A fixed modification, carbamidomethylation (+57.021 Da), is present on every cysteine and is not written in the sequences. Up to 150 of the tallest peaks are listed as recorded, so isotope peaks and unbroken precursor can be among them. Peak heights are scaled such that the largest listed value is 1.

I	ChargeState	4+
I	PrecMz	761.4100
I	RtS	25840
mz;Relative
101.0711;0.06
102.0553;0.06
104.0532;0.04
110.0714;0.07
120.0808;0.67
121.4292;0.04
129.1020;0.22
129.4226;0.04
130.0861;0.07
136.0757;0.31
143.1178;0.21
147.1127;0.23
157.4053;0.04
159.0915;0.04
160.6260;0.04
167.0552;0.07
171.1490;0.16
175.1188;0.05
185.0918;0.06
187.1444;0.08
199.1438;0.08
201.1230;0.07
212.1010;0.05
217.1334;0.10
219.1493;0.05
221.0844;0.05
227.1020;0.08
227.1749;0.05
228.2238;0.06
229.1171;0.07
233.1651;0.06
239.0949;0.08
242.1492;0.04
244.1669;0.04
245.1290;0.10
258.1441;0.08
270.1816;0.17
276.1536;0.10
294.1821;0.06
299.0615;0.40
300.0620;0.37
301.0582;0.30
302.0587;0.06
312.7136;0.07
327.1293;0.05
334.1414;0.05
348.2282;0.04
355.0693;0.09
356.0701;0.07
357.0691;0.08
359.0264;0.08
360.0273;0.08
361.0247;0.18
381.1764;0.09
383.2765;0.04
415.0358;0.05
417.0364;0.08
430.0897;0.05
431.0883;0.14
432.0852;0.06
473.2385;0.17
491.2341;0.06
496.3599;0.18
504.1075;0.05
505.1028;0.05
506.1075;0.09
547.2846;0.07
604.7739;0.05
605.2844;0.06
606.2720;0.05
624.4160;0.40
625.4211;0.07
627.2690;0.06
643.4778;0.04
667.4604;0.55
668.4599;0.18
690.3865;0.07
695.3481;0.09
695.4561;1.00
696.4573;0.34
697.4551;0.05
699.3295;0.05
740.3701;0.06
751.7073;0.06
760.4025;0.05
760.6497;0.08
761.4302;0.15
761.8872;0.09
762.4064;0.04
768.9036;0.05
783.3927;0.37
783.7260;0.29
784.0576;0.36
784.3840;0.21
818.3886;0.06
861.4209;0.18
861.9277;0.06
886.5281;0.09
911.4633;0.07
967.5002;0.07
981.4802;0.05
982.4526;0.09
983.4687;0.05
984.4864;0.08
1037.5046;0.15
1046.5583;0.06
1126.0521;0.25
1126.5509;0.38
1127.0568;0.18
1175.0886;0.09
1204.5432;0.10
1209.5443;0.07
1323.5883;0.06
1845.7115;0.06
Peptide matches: {"RLLLQAPPGEFVNAFDDLCLLIRDEK": "99%"}
Modified residues: only the fixed ones; Monoisotopic mass: 3041.6008 Da; Error: +3.3 ppm; Intensity explained: 50%; Bonds covered: 14 of 25; Protein's organism: Homo sapiens; Observed mass: 3041.611 Da; Order not shown by the fragments: R1-L3, P8-E10, F11-V12, N13-A14, D16-L18, R23-D24
Ion assignments: 101.07 = Imm-Q, 102.06 = Imm-E, 120.08 = Imm-F, 129.10 = y1-H2O, 130.09 = y1-NH3, 147.11 = y1, 258.14 = y2-H2O, 276.15 = y2, 312.71 = b5²⁺, 334.14 = internal-GEF, 348.23 = b6²⁺, 381.18 = internal-PPGE, 383.28 = b3, 496.36 = b4, 547.28 = y4, 624.42 = b5, 625.42 = b5 isotope, 667.46 = a6, 668.46 = a6 isotope, 695.35 = y11²⁺, 695.46 = b6, 696.46 = b6 isotope, 697.46 = b6 2nd isotope, 768.90 = y12²⁺, 783.39 = y20³⁺, 783.73 = y20³⁺ isotope, 784.06 = y20³⁺ 2nd isotope, 861.42 = y14²⁺, 861.93 = y14²⁺ isotope, 886.53 = y7, 984.49 = y16²⁺, 1046.56 = y8, 1126.05 = y19²⁺, 1126.55 = y19²⁺ isotope, 1127.06 = y19²⁺ 2nd isotope

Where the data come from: The sample derives from Homo sapiens. Recorded for this sample: material: ejaculated spermatozoa. Proteolysis: trypsin. The fragmentation method was HCD.